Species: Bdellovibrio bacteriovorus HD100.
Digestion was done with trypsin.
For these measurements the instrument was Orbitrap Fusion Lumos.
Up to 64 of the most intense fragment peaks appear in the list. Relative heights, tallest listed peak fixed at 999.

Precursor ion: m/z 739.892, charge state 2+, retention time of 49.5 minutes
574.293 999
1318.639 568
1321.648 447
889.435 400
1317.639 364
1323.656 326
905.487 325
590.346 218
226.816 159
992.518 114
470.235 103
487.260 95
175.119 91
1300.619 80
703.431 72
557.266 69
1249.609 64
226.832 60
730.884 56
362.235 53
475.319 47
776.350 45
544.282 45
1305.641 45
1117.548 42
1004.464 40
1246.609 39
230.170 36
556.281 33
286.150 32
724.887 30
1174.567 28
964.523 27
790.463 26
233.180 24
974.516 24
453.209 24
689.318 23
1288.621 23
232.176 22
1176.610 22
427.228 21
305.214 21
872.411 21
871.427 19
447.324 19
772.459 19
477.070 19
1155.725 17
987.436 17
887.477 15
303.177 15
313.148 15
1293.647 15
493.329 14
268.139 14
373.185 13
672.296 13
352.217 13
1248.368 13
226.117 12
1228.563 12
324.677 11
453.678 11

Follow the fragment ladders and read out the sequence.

Converting the precursor at m/z 739.892 (2+) to neutral mass gives 1477.769 Da.

y ions, from the C-terminus, starting at water plus a proton (19.018):
y1 175.119: +156.101 = R
y2 303.177: +128.058 = Q
y4 487.260: +184.083 = a gap, perhaps P + S
y5 574.293: +87.033 = S
y6 689.318: +115.025 = D
y7 776.350: +87.032 = S
y8 889.435: +113.085 = L/I
y9 1004.464: +115.029 = D
y10 1117.548: +113.084 = L/I
Remainder from the last y ion to MH+: 361.23 = G with the terminal +304.21

b series, read from the N-terminus, beginning at a proton (1.007):
b1 362.235: +361.228 = G with the terminal +304.21
b2 475.319: +113.084 = L/I
b3 590.346: +115.027 = D
b4 703.431: +113.085 = L/I
b5 790.463: +87.032 = S
b6 905.487: +115.024 = D
b7 992.518: +87.031 = S
b9 1176.610: +184.092 = a gap, perhaps P + S
Remaining mass between the last b ion and MH+ - H2O: 284.16 = a gap, perhaps Q + R

These steps get as far as [TMTpro]-GLDLSDS<gap 184.092>QR, leaving the gaps open. I and L are not distinguished.

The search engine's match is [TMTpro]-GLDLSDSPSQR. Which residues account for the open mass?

184.092 Da is PS, whose residues add up to 184.085.
Peptide mass: 1477.770 Da (calculated).

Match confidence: confident
Peak identities:
574.293,y5
889.435,y8
905.487,b6
590.346,b3
992.518,b7
470.235,y4-NH3
487.260,y4
175.119,y1
703.431,b4
557.266,y5-NH3
730.884,parent-H2O^2
362.235,b1
475.319,b2
776.350,y7
1117.548,y10
1004.464,y9
556.281,y5-H2O
286.150,y2-NH3
964.523,a7
790.463,b5
974.516,b7-H2O
689.318,y6
1176.610,b9
305.214,intact tag
872.411,y8-NH3
871.427,y8-H2O
447.324,a2
772.459,b5-H2O
987.436,y9-NH3
887.477,b6-H2O
303.177,y2
313.148,internal PSQ
373.185,y3-NH3
672.296,y6-NH3